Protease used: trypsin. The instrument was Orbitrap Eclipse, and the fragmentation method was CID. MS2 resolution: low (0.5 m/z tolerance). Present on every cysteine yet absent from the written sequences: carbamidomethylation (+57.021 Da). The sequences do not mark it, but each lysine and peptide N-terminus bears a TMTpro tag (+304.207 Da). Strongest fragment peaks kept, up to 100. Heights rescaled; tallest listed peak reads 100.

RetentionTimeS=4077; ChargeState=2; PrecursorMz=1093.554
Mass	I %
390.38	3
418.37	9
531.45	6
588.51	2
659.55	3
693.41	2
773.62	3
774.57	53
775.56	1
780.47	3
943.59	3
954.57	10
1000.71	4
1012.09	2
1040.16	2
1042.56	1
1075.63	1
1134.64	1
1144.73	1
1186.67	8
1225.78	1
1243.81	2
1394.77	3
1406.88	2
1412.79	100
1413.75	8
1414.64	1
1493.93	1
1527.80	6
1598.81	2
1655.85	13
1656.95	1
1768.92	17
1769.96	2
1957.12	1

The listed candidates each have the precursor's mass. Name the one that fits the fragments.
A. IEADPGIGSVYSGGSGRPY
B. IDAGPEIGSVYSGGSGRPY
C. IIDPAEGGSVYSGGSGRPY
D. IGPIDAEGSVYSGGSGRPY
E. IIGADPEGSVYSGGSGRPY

IIGADPEGSVYSGGSGRPY, labeled E.

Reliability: firm
Assignments: 390.38: a1+, 418.37: b1+, 531.45: b2+, 588.51: b3+, 659.55: b4+, 693.41: y7+, 774.57: b5+, 775.56: b5+ isotope, 780.47: y8+, 943.59: y9+, 954.57: b17++, 1000.71: b7+, 1042.56: y10+, 1144.73: b9+, 1186.67: y12+, 1225.78: b10-H2O+, 1243.81: b10+, 1394.77: y14-H2O+, 1406.88: b11+, 1412.79: y14+, 1413.75: y14+ isotope, 1493.93: b12+, 1527.80: y15+, 1598.81: y16+, 1655.85: y17+, 1656.95: y17+ isotope, 1768.92: y18+, 1769.96: y18+ isotope